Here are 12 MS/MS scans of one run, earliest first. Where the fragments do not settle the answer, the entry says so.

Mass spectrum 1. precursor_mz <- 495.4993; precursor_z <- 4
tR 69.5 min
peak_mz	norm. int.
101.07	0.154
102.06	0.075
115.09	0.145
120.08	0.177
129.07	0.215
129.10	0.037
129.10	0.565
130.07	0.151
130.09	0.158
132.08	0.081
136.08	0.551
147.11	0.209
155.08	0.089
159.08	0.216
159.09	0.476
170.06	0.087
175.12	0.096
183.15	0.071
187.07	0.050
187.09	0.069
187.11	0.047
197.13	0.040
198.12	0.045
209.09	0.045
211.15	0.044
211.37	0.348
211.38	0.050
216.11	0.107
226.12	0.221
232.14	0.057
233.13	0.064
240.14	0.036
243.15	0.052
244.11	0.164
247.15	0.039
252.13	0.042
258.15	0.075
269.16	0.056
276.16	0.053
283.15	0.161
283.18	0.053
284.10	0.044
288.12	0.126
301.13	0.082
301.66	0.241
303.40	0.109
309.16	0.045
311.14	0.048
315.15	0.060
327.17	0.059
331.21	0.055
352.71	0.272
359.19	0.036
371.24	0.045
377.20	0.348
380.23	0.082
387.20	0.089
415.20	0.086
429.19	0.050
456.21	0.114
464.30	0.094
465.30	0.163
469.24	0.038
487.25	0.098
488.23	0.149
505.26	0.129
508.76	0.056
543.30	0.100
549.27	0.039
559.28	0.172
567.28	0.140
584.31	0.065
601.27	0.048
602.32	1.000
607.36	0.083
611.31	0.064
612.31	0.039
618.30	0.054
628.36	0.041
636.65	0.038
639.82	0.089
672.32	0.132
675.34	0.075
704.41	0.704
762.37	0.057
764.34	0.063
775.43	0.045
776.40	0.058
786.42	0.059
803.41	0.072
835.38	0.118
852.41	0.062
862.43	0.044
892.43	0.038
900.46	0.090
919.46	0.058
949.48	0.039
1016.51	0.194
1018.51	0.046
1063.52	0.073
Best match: AGWNKDYKPGPYPQTEK
Conf.: high
Other contenders: none close
Formula: C91H131N23O27
Precursor mass error: +4.9 ppm
Intensity explained: 55%
Cleavage: one end was not made by the enzyme
Fragment ions:
602.32  y5
129.10  y1-18
136.08  Y immonium
159.09  W immonium
377.20  y3
301.66  y5^2
226.12  internal PQ
129.07  b2
147.11  y1
1016.51  y9
559.28  b10^2
244.11  internal GW
130.09  y1-17
101.07  a2
488.23  y4-17
672.32  b6
505.26  y4
835.38  b7
456.21  internal PQTE
216.11  internal GW-28
487.25  y4-18
155.08  internal PG
415.20  internal PGPY
380.23  internal KPGP
301.13  internal WN
258.15  y2-18
102.06  E immonium
584.31  y5-18
315.15  b3
327.17  internal PQT
919.46  y8
508.76  y9^2
276.16  y2
283.18  internal KPG
243.15  internal NK
429.19  b4
309.16  internal PQT-18
198.12  internal PQ-28
862.43  y7
252.13  internal PGP
636.65  y16^3
359.19  y3-18

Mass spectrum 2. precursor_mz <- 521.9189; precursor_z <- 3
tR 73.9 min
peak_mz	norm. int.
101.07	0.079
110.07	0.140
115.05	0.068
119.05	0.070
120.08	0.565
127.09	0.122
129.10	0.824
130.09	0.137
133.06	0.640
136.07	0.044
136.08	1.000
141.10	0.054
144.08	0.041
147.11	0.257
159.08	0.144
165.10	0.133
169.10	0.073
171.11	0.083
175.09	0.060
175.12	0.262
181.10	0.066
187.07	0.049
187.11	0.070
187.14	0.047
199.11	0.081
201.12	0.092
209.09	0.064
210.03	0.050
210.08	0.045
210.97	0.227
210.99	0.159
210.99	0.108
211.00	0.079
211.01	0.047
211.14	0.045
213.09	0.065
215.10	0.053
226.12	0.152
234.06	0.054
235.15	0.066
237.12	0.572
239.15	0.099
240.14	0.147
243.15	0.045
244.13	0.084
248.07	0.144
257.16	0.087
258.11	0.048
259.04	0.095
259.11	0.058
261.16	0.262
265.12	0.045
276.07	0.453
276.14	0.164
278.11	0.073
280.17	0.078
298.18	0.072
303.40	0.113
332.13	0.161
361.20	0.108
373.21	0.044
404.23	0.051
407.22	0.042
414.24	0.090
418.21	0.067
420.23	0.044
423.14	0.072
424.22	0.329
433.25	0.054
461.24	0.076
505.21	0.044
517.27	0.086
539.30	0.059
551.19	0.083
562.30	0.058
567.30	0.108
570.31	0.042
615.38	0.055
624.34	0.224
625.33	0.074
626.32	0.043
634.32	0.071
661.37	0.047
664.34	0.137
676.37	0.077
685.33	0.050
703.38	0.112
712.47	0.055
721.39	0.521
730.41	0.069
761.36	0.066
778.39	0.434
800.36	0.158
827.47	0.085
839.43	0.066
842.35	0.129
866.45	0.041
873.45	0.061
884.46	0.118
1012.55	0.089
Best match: DC[+57.0215]FQKYPTVYNK via the M+1 peak
Conf.: high
Other contenders: none close
Formula: C71H103N17O21S
Intensity explained: 46%
From protein: GEO12235p1 (Mia40, Q9VAA6)
Fragment ions:
136.08  Y immonium
129.10  y1-18
120.08  F immonium
721.39  y6
276.07  b2
424.22  y3
261.16  y2
147.11  y1
624.34  y5
248.07  a2
130.09  y1-17
842.35  b6
884.46  y7
703.38  y6-18
567.30  internal FQKY
361.20  y6^2
1012.55  y8
244.13  y2-17
551.19  b4
101.07  Q immonium
280.17  internal PTV-18
461.24  internal YPTV
423.14  b3
298.18  internal PTV
562.30  y9-17^2
404.23  internal FQK
243.15  y2-18
420.23  internal QKY
866.45  y7-18

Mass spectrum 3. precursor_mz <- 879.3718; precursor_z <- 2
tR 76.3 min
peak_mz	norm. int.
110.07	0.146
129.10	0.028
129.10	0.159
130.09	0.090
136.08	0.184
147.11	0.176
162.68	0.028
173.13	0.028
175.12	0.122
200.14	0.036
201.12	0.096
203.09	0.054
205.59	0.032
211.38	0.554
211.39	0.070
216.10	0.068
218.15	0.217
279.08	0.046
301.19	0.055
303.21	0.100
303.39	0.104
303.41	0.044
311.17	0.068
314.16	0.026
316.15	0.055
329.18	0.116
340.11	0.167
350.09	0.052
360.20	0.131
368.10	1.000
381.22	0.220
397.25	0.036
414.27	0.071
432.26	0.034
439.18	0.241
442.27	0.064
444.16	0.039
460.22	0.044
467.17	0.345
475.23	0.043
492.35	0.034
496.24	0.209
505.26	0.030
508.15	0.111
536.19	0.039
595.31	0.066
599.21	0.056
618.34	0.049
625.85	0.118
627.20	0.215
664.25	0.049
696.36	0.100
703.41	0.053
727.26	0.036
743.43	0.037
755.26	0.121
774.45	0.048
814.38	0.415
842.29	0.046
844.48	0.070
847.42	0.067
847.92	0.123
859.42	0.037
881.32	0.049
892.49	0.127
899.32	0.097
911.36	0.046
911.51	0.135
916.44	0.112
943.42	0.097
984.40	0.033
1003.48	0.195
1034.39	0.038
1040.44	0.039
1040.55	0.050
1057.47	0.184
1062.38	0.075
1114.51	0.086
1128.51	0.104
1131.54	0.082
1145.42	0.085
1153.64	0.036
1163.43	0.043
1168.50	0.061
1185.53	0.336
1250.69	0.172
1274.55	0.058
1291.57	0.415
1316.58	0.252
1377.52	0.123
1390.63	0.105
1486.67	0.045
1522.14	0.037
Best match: C[+39.9949]SHVC[+57.0215]QSGYTVDYAK
Conf.: medium
Other contenders: none close
Fragment ions:
368.10  b3
1291.57  y11
467.17  b4
439.18  a4
381.22  y3
218.15  y2
627.20  b5
496.24  y4
1003.48  y9
136.08  Y immonium
147.11  y1
340.11  a3
129.10  y1-18
110.07  H immonium
1377.52  b12
755.26  b6
916.44  y8
1390.63  y12
696.36  y6
899.32  b8
201.12  y2-17
130.09  y1-17
1114.51  y10-17
1145.42  b10-18
1131.54  y10
1062.38  b9
216.10  internal QS
595.31  y5
1274.55  y11-17
599.21  a5
316.15  internal TVD
350.09  b3-18
842.29  b7
1163.43  b10
1034.39  a9
859.42  y7
200.14  y2-18
727.26  a6

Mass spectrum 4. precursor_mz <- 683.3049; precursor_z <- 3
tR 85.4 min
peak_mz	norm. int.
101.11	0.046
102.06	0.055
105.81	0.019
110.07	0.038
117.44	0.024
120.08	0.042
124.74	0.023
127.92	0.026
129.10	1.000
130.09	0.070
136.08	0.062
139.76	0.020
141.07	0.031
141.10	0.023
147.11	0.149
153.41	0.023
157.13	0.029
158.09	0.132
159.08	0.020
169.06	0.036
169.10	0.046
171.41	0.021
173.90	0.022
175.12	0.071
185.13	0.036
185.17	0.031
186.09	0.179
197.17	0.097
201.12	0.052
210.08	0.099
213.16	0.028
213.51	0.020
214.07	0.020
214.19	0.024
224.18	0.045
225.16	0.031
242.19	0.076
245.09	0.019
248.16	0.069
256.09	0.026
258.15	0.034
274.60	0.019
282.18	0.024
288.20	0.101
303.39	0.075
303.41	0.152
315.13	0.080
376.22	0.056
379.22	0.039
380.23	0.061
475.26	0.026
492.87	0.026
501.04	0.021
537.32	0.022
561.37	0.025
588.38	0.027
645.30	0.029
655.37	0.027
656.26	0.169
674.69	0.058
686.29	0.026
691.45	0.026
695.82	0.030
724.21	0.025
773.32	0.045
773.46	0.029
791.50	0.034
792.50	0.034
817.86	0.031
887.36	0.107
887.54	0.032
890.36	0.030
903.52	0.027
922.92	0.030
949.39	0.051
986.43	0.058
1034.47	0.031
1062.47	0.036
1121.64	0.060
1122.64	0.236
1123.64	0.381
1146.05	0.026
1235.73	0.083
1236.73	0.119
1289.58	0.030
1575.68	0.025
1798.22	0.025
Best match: none found

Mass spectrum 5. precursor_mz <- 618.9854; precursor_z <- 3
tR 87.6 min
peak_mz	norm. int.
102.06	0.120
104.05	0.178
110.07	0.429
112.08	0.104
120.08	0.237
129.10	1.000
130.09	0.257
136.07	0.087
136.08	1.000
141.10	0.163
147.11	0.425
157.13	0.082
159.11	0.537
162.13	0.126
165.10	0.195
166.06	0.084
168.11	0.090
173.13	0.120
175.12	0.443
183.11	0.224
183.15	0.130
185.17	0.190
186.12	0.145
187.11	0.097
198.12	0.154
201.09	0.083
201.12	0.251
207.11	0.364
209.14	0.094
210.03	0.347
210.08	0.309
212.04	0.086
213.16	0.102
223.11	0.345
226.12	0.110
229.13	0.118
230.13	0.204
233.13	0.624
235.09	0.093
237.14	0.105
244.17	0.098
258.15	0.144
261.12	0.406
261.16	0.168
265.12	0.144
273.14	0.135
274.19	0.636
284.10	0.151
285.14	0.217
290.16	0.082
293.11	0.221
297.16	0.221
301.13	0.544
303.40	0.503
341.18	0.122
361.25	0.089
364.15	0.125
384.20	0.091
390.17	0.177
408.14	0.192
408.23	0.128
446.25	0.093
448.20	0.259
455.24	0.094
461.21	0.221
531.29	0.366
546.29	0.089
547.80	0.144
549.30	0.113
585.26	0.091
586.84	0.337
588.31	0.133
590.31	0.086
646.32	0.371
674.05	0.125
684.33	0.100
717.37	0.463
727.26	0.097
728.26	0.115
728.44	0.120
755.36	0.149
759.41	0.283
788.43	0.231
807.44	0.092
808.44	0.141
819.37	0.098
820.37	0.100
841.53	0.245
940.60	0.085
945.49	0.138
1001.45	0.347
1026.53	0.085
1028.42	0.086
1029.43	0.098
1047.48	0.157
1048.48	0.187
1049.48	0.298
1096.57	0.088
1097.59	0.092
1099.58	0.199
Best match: YHFHVAPDKLDGALDR via the M+1 peak
Conf.: high
Other contenders: none close
Formula: C84H124N24O24
Intensity explained: 23%
From protein: Insulin-degrading enzyme (Ide, P22817)
Fragment ions:
136.08  Y immonium
301.13  b2
175.12  y1
110.07  H immonium
646.32  y6
531.29  y5
759.41  y7
448.20  b3
120.08  F immonium
1099.58  y10
755.36  b6
273.14  a2
341.18  internal PDK
684.33  b5
455.24  internal FHVA
384.20  internal FHV
585.26  b4

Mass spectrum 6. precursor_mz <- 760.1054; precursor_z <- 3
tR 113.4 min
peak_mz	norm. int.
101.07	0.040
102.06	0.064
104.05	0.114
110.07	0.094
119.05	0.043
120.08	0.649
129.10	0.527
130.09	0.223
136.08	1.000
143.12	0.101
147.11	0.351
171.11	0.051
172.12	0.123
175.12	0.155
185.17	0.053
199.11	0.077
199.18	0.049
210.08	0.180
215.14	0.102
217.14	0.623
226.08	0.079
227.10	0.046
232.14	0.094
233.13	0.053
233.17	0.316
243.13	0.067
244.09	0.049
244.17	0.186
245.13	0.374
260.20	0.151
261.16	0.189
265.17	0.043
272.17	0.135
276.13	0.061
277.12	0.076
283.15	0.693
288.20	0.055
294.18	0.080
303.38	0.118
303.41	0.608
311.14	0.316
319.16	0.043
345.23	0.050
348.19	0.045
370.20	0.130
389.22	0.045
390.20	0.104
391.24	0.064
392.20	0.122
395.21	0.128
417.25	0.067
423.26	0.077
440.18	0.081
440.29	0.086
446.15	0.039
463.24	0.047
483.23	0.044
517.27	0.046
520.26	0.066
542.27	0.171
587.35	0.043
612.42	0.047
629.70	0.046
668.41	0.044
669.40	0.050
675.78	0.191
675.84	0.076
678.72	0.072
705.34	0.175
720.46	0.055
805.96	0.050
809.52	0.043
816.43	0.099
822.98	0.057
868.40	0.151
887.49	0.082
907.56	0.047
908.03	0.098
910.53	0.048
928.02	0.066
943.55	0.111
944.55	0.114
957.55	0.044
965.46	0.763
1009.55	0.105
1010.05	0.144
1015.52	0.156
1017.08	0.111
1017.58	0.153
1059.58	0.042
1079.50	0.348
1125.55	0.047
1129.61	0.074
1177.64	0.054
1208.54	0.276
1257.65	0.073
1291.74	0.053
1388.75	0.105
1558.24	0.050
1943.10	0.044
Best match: MIFAGLKKPNERGDLIAYLK via the M+1 peak
Conf.: high
Other contenders: none close
Formula: C105H173N27O27S
Intensity explained: 39%
From protein: Cytochrome c-2 (Cyt-c-p, P84029)
Fragment ions:
136.08  Y immonium
120.08  F immonium
217.14  a2
129.10  y1-18
245.13  b2
147.11  y1
130.09  y1-17
1017.58  y18^2+i
260.20  y2
1010.05  b18^2+i
392.20  b3
104.05  M immonium
943.55  y17^2
1017.08  y18^2
1009.55  b18^2
1388.75  y12
908.03  y16^2
423.26  y3
520.26  b5
928.02  b17^2
102.06  E immonium
276.13  internal FAG
822.98  y14^2
720.46  y6
463.24  b4
348.19  internal IAY
389.22  internal IFAG

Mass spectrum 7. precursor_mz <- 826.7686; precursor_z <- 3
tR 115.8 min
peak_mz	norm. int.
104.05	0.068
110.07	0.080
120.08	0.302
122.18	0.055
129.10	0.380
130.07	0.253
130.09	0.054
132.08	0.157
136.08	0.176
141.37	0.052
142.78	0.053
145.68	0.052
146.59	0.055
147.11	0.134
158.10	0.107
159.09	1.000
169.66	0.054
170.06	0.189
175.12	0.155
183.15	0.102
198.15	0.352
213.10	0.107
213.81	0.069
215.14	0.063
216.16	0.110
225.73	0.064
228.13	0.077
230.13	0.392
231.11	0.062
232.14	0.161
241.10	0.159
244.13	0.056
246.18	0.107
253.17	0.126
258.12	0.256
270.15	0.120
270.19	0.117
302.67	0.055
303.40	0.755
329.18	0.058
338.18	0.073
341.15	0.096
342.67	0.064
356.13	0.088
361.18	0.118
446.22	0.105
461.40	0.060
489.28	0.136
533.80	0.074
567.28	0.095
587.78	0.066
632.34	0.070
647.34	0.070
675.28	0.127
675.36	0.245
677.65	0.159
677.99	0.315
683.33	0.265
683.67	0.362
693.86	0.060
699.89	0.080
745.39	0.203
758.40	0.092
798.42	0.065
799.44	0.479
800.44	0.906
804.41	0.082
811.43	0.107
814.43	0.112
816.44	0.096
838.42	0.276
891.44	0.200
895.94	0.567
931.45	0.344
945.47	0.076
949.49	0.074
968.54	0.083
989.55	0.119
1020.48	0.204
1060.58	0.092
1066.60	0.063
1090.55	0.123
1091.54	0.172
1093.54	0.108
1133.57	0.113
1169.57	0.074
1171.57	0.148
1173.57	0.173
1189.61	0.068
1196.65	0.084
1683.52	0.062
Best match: not identified

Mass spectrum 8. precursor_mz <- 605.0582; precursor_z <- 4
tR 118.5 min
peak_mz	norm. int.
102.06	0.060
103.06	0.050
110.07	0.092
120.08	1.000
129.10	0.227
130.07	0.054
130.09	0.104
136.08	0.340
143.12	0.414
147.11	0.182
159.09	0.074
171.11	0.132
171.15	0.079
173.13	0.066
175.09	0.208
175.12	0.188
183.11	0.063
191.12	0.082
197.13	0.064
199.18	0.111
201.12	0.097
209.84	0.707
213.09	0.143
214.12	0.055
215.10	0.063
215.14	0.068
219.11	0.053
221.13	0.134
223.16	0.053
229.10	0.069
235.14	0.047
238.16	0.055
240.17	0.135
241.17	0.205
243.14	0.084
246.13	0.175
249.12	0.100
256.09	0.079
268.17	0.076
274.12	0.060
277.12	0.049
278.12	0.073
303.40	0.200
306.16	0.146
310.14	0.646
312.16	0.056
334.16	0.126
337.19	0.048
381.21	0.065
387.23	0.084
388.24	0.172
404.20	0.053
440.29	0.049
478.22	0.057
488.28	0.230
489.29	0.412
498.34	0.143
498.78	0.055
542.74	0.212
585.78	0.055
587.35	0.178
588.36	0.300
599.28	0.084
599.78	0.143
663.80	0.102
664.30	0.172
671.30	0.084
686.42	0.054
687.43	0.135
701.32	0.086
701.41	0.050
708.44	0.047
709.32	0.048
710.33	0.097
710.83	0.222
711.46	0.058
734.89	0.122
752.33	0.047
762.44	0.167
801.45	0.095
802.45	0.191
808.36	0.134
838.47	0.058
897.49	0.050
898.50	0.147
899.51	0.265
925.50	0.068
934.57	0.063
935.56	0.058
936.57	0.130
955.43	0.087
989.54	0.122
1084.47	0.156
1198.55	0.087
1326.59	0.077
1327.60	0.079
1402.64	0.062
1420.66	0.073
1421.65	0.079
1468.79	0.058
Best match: AVDSAYNVQPEKFEHIWNLR via the M+1 peak
Conf.: low
Other contenders: AVDSAYN[+0.9840]VQPEKFEHIWNLR (very low)
A deamidated peptide is hard to tell from a heavier isotope of the unmodified one.
Fragment ions for the leading candidate:
120.08  F immonium
143.12  a2
136.08  Y immonium
175.12  y1
171.11  b2
734.89  y11^2
110.07  H immonium
159.09  W immonium
102.06  E immonium
838.47  y6
701.41  y5

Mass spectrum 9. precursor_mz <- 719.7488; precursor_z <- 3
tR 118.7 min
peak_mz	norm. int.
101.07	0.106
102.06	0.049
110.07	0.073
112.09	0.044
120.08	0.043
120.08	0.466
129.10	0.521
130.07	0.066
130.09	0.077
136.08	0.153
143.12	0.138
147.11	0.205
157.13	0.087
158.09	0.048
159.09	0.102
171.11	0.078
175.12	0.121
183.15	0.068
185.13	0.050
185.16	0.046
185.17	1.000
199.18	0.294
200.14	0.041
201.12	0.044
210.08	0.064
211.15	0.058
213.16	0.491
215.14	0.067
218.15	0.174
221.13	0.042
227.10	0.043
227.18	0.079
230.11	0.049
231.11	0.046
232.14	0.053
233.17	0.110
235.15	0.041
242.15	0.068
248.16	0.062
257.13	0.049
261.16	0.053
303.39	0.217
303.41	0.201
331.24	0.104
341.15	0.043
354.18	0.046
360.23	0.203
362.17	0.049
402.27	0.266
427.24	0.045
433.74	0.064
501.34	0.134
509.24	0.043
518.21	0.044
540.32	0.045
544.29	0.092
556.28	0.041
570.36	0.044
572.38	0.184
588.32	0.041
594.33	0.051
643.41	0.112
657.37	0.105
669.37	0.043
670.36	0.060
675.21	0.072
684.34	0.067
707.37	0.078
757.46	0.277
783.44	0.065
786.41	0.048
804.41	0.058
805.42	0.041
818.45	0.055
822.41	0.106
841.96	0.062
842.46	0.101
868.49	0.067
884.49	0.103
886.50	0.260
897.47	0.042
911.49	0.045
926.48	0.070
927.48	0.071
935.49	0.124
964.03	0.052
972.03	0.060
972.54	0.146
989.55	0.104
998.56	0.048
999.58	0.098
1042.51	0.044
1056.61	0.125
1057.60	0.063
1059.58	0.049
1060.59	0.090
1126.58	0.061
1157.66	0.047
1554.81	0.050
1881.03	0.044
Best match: VIFIKGPENTGLENAAVALAK via the M+2 peak
Conf.: high
Other contenders: none close
Formula: C98H163N25O29
Intensity explained: 58%
From protein: RE63573p (TwdlH, Q9VBD4)
Fragment ions:
185.17  a2
129.10  y1-18
213.16  b2
120.08  F immonium
757.46  y8
402.27  y4
886.50  y9
147.11  y1
360.23  b3
572.38  y6
218.15  y2
972.54  y19^2+i
143.12  internal GL-28
501.34  y5
1056.61  y11
643.41  y7
233.17  internal IF-28
331.24  y3
842.46  y17^2+i
999.58  y10
157.13  internal AL-28
171.11  internal GL
130.09  y1-17
242.15  internal AAV
868.49  y9-18
841.96  y17^2
972.03  y19^2
261.16  internal IF
185.13  internal AL
1554.81  y16
257.13  internal NAA
102.06  E immonium
998.56  b9
1157.66  y12
201.12  y2-17
341.15  internal PEN
227.10  internal PE
200.14  y2-18

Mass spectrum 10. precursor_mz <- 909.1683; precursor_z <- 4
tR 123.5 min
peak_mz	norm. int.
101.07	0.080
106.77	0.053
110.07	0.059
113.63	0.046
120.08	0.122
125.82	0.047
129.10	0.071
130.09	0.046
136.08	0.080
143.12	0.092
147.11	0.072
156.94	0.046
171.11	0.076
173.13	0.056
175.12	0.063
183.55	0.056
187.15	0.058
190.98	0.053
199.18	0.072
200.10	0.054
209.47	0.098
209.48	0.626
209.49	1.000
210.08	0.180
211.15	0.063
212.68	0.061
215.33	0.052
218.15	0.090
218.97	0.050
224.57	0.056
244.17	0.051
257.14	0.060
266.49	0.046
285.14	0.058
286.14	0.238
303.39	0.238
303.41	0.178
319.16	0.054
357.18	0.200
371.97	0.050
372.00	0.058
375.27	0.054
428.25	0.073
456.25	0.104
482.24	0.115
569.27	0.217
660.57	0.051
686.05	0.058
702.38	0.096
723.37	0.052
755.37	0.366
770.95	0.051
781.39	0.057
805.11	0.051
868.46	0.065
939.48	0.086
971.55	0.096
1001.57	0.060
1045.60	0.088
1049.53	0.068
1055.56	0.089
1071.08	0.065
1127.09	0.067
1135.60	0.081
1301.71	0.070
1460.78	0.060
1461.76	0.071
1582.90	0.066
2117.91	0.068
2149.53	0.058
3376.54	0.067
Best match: YDWETSDGQAAQAVGQLN[+0.9840]DIGTENEAISVSGSYR via the M+1 peak
Conf.: very low
Other contenders: YDWETSDGQAAQAVGQLNDIGTEN[+0.9840]EAISVSGSYR via the M+1 peak (very low); YDWETSDGQAAQAVGQLNDIGTENEAISVSGSYR via the M+2 peak (very low); YDWETSDGQAAQ[+0.9840]AVGQLNDIGTENEAISVSGSYR via the M+1 peak (very low)
A deamidated peptide is hard to tell from a heavier isotope of the unmodified one.
Fragment ions for the leading candidate:
755.37  y7
569.27  y5
482.24  y4
136.08  Y immonium
101.07  Q immonium
868.46  y8
175.12  y1
285.14  y5^2

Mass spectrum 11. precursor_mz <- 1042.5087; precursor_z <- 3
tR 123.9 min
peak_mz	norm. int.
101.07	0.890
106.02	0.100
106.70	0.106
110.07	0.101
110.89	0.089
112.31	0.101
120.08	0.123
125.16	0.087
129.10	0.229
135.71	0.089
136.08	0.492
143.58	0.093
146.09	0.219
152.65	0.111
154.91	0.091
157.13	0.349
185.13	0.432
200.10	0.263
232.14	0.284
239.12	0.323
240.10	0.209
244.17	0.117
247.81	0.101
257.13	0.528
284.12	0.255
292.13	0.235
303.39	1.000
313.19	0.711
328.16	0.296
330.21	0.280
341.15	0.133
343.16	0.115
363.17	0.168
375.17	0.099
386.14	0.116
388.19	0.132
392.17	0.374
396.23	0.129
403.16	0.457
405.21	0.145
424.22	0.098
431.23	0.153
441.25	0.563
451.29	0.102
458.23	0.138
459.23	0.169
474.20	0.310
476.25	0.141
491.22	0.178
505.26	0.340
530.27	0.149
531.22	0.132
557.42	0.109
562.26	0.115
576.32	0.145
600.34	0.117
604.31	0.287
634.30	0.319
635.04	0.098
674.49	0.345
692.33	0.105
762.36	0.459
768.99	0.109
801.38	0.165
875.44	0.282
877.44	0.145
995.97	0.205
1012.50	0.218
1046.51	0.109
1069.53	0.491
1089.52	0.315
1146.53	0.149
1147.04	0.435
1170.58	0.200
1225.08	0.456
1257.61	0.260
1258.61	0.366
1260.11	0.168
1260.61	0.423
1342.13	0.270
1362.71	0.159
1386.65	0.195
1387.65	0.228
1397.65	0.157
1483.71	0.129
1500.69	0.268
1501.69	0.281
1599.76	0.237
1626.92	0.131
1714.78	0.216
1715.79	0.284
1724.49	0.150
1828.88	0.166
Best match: LAQQYAGVDSVYLDVNESTGHLQELC[+57.0215]GR via the M+3 peak
Conf.: low
Other contenders: LAQQYAGVDSVYLDVN[+0.9840]ESTGHLQELC[+57.0215]GR via the M+2 peak (very low)
A deamidated peptide is hard to tell from a heavier isotope of the unmodified one.
Fragment ions for the leading candidate:
101.07  Q immonium
313.19  b3
441.25  b4
136.08  Y immonium
1069.53  y9
762.36  y6
1147.04  y20^2+i
185.13  b2
1260.61  y23^2+i
392.17  y3
1258.61  y11+i
157.13  a2
505.26  y4
634.30  y5
328.16  internal AQQ
604.31  b5
1715.79  y15+i
232.14  y2
875.44  y7
1501.69  y13+i
1500.69  y13
1257.61  y11
1599.76  y14
292.13  internal YAG
1387.65  y12+i
1012.50  y8
1714.78  y15
995.97  y17^2
1170.58  y10
1386.65  y12
491.22  internal AQQY
1260.11  y23^2
363.17  internal QYA
1146.53  y20^2
576.32  a5
531.22  internal QELC[+57.0215]
343.16  internal VNE
110.07  H immonium
424.22  b4-17

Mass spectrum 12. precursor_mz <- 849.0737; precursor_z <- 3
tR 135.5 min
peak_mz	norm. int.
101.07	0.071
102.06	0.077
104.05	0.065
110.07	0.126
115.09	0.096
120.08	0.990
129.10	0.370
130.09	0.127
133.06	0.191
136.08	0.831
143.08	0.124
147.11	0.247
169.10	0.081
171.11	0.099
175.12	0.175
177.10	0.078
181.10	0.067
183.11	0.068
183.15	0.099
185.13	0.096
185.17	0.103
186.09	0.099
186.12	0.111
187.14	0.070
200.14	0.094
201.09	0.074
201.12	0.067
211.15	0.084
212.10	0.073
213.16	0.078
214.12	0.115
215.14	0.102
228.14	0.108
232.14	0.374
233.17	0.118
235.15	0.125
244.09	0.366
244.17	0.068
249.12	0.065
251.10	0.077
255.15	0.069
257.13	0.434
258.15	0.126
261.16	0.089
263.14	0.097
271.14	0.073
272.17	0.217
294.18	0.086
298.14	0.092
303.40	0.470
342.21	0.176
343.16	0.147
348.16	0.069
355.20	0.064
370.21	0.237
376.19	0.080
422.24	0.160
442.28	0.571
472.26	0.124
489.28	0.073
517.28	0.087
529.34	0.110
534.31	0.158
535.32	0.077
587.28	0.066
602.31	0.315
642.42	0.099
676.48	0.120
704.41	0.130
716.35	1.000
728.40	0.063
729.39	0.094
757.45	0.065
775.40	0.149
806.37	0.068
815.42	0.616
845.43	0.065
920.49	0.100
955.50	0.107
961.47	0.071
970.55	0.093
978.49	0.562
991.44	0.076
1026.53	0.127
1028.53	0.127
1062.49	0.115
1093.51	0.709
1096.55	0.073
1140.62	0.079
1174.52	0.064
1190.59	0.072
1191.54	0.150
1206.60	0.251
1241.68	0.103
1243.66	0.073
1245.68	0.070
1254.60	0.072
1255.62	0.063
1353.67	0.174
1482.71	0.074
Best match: AANLFSSDANAEFLDYVNC[+57.0215]PIGR via the M+1 peak
Conf.: high
Other contenders: none close
Formula: C111H166N30O37S
Intensity explained: 60%
Fragment ions:
716.35  y6
120.08  F immonium
136.08  Y immonium
1093.51  y9
815.42  y7
442.28  y4
978.49  y8
257.13  b3
232.14  y2
602.31  y5
1206.60  y10
370.21  b4
342.21  a4
175.12  y1
1353.67  y11
1191.54  b12
235.15  internal YV-28
143.08  b2
233.17  internal LF-28
214.12  internal VN
1062.49  b11
186.12  internal VN-28
228.14  internal NL
171.11  internal IG
183.15  internal PI-28
186.09  internal AN
263.14  internal YV
115.09  a2
200.14  internal NL-28
261.16  internal LF
517.28  b5
211.15  internal PI
376.19  internal FLD
102.06  E immonium
991.44  b10
201.09  internal AE
1482.71  y12
489.28  a5
961.47  y8-17
348.16  internal AEF
806.37  b8
587.28  b6-17

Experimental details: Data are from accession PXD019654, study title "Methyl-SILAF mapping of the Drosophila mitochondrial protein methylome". This one is from Drosophila melanogaster. Digestion: trypsin. Tandem mass spectra were obtained by HCD.